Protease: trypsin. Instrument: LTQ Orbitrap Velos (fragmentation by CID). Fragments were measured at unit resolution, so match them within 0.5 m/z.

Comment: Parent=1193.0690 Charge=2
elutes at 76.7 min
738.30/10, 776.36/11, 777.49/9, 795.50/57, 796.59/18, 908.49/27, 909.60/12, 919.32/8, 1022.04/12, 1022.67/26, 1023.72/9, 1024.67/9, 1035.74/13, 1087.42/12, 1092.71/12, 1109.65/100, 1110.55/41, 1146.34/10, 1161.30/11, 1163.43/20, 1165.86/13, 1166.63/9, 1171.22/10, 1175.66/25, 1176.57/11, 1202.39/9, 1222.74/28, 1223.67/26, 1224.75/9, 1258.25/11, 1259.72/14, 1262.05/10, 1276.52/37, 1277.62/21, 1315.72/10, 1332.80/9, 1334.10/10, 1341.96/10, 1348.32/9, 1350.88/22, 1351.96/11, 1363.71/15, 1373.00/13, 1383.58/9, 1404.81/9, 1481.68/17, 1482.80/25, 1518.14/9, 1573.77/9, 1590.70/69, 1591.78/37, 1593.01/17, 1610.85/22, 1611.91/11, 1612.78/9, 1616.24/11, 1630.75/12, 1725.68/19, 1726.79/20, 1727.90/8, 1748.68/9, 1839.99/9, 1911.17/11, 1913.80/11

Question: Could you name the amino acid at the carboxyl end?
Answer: Lysine, symbol K.

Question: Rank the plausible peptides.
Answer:
1) NM(+15.99)VDALDEMQISNIGTYVIDK	high

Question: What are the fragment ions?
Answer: y10 1109.65, b14 1590.70, y7 795.50, y10 M+1 1110.55, b14 M+1 1591.78, b11 1276.52, y11 1222.74, y8 908.49, y11 M+1 1223.67, y9 1022.67, y14 1610.85, y12 1350.88, b11 M+1 1277.62, b10 1163.43, y7 M+1 796.59, y13 1481.68, b12 1363.71, y8 M+1 909.60, b15-NH3 1630.75, y10-NH3 1092.71, y12 M+1 1351.96, y14 M+1 1611.91, y6 738.30, b14-NH3 1573.77, y12-H2O 1332.80, b16 1748.68, y9 M+1 1023.72

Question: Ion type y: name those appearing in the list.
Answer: y6, y7, y8, y9, y10, y11, y12, y13 and y14.

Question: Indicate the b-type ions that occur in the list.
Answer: b10, b11, b12, b14 and b16.

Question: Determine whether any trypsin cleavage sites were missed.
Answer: It has none.